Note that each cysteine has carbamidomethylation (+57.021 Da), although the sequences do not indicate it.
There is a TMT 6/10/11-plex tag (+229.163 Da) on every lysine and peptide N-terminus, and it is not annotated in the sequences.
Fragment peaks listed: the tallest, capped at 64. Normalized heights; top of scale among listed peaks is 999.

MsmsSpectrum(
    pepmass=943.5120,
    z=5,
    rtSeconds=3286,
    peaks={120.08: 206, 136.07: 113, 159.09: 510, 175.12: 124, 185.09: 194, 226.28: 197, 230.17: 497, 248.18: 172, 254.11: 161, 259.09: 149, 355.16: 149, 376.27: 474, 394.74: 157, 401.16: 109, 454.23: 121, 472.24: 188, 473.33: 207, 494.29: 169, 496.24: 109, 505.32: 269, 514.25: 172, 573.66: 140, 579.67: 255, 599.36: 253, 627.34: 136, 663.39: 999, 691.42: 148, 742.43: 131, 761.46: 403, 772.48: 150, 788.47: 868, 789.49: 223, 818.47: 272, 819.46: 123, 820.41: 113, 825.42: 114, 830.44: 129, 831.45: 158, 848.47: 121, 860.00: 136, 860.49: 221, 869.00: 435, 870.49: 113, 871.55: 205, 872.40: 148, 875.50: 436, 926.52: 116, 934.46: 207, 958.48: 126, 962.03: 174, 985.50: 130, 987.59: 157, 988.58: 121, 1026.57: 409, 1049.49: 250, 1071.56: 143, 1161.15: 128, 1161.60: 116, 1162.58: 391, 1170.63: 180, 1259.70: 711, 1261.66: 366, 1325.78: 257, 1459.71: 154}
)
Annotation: 376.27 is y1 | 505.32 is y2 | 691.42 is y4 | 788.47 is y5 | 394.74 is y5 2+ | 875.50 is y6 | 988.58 is y7 | 1259.70 is y10 | 987.59 is b5 | 494.29 is b5 2+ | 599.36 is b7 2+ | 1325.78 is b8 | 663.39 is b8 2+ | 761.46 is b10 2+ | 818.47 is b11 2+ | 869.00 is b12 2+ | 962.03 is b13 2+ | 1026.57 is b14 2+ | 860.00 is b12-H2O 2+ | 860.49 is b12-NH3 2+ | 1161.15 is b17-H2O 2+ | 1161.60 is b17-NH3 2+ | 185.09 is PS internal | 472.24 is PSSTV internal | 159.09 is Imm-W | 230.17 is cleaved tag
Ranked matches:
- SKPSEPIQPVNTWEISSLPSSTVTSETLPSSLSPSVEK: 0.90
Modifications: only the fixed ones | Formula: C200[13C]12H345N46[15N]3O70 | Theoretical neutral mass: 4712.5256 Da | Precursor mass error: -0.4 ppm | Matched intensity: 58% | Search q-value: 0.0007 | Protein: Disks large homolog 1 (DLG1, Q12959) | Species: Homo sapiens | Observed mass: 4712.524 Da

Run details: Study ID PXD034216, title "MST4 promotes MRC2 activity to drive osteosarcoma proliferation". The sample analysed here came from Homo sapiens. Recorded for this sample: strain: SaOS-2; material: osteosarcoma cells; tmt mix: MST4 overexpression and empty vector control, three replicates each. Peptides were generated by digestion with trypsin. Fragmentation was carried out by HCD, with Orbitrap Fusion as the instrument.